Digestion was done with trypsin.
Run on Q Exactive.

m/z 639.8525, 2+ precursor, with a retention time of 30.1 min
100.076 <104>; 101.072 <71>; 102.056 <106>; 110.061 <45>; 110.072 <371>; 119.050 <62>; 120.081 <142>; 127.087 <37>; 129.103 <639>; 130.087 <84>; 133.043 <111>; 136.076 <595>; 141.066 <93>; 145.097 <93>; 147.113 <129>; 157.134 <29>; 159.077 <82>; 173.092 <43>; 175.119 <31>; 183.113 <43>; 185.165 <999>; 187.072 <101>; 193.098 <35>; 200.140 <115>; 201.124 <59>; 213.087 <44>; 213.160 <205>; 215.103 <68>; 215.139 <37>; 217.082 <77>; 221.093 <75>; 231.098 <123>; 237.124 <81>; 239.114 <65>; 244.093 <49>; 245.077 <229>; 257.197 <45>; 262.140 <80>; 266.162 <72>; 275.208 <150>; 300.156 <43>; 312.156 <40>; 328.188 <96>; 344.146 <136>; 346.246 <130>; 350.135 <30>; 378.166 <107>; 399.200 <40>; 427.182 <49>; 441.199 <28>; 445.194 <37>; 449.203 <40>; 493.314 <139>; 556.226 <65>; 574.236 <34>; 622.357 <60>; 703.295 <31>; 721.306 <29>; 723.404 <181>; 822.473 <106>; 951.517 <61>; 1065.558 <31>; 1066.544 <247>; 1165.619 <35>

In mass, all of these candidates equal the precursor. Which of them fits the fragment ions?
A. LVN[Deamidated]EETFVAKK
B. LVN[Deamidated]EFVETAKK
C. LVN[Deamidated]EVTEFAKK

Option C, LVN[Deamidated]EVTEFAKK.

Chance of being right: 99%
Interpreted peaks:
147.113 y1+
275.208 y2+
346.246 y3+
493.314 y4+
622.357 y5+
723.404 y6+
822.473 y7+
951.517 y8+
1066.544 y9+
1165.619 y10+
213.160 b2+
328.188 b3+
129.103 y1-H2O+
130.087 y1-NH3+
257.197 y2-H2O+
185.165 a2+
344.146 int(VN[Deamidated]E)
378.166 int(TEF)
445.194 int(N[Deamidated]EVT)
449.203 int(TEFA)
102.056 Imm-E
120.081 Imm-F